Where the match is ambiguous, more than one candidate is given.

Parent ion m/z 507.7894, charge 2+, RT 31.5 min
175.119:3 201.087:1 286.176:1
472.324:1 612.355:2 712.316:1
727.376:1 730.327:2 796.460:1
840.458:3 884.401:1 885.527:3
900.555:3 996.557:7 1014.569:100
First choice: EAARDAILR
Confidence: probable, 90%
Close rivals: -
Molecular formula: C42H75N15O14
Calculated mass: 1013.5618 Da
Precursor error: +2.4 ppm
Source protein: Vigilin (HDLBP, Q00341)
What each peak is: 175.119 y1+ | 472.324 y4+ | 885.527 y8+ | 201.087 b2+ | 727.376 b7+ | 840.458 b8+ | 1014.569 p+

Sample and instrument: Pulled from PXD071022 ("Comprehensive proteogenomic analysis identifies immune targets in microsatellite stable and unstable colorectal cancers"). Source organism: Homo sapiens. Conditions of this sample: material: primary tumor tissue (colon); clinical group: colorectal adenocarcinoma; extract: HLA class I peptides (W6/32 immunoprecipitation). Note that the peptides were measured with no protease digestion. Source instrument: Orbitrap Ascend.